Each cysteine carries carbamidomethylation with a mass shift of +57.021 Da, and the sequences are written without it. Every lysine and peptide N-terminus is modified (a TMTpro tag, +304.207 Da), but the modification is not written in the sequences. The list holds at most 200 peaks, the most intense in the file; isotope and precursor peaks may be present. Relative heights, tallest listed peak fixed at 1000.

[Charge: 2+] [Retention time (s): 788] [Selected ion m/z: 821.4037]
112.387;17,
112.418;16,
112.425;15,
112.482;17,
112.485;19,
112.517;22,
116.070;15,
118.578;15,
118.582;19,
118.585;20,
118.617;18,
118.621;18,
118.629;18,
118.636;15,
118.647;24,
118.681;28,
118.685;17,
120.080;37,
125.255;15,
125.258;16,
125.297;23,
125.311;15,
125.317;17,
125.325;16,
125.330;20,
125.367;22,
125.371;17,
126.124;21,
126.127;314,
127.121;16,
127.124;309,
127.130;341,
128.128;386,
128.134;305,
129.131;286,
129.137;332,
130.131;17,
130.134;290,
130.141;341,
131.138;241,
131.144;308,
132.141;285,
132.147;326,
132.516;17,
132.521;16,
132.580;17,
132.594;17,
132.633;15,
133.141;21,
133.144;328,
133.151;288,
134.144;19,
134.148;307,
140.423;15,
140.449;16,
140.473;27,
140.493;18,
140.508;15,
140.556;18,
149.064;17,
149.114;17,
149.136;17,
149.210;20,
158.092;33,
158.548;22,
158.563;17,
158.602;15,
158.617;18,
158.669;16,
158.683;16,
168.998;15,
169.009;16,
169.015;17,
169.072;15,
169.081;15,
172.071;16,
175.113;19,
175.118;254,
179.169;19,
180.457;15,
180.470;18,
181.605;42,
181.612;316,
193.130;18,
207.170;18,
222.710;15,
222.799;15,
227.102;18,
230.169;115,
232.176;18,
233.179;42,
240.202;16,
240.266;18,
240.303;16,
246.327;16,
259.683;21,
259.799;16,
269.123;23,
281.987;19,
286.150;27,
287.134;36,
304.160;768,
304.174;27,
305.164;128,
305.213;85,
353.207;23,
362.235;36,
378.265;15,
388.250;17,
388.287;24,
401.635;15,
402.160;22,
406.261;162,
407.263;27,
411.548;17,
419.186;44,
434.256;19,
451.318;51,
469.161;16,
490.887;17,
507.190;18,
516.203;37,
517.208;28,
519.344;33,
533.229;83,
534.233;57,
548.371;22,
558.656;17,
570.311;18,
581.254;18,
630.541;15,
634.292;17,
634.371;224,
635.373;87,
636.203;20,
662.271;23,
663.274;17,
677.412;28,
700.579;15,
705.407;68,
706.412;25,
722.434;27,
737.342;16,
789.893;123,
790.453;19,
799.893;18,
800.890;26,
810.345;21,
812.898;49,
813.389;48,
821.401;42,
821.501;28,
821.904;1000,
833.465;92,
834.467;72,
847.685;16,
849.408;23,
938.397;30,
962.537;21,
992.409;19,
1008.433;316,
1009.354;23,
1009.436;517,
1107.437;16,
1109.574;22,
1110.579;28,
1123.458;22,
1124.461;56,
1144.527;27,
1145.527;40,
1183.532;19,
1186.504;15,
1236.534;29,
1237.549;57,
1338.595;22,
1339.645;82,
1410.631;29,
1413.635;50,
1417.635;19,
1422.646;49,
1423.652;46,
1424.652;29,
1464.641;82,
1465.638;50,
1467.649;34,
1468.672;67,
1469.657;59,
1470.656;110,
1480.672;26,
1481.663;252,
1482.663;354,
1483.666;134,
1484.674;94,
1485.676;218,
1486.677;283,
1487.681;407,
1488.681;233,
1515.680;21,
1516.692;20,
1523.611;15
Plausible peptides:
* TLDAQFENDER, probability 0.99
Calculated monoisotopic mass: 1640.7967 Da
Error: -2.3 ppm
Cleavages seen: 10 of 10
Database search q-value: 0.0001
Species: Homo sapiens
Neutral mass: 1640.793 Da
Order not shown by the fragments: none
Fragment annotation: 175.118 = y1 | 304.160 = y2 | 419.186 = y3 | 533.229 = y4 | 662.271 = y5 | 1008.433 = y8 | 1123.458 = y9 | 1236.534 = y10 | 406.261 = b1 | 519.344 = b2 | 634.371 = b3 | 705.407 = b4 | 833.465 = b5 | 1109.574 = b7 | 158.092 = y1-NH3 | 286.150 = y2-H2O | 287.134 = y2-NH3 | 402.160 = y3-NH3 | 516.203 = y4-NH3 | 378.265 = a1 | 677.412 = a4 | 821.401 = precursor 2+ | 120.080 = immonium F | 305.213 = cleaved tag | 126.124 = reporter ion | 126.127 = reporter ion | 127.121 = reporter ion | 127.124 = reporter ion | 127.130 = reporter ion | 128.128 = reporter ion | 128.134 = reporter ion | 129.131 = reporter ion | 129.137 = reporter ion | 130.131 = reporter ion | 130.134 = reporter ion | 130.141 = reporter ion | 131.138 = reporter ion | 131.144 = reporter ion | 132.141 = reporter ion | 132.147 = reporter ion | 133.141 = reporter ion | 133.144 = reporter ion | 133.151 = reporter ion | 134.144 = reporter ion | 134.148 = reporter ion | 305.164 = y2 isotope | 407.263 = b1 isotope | 534.233 = y4 isotope | 635.373 = b3 isotope | 663.274 = y5 isotope | 706.412 = b4 isotope | 834.467 = b5 isotope | 1110.579 = b7 isotope

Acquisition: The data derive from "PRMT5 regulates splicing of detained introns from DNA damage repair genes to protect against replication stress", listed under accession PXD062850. The sample originates from Homo sapiens. Conditions of this sample: material: Merkel cell carcinoma cells. The protease here was trypsin. Note that the data were acquired on Orbitrap Eclipse with HCD fragmentation.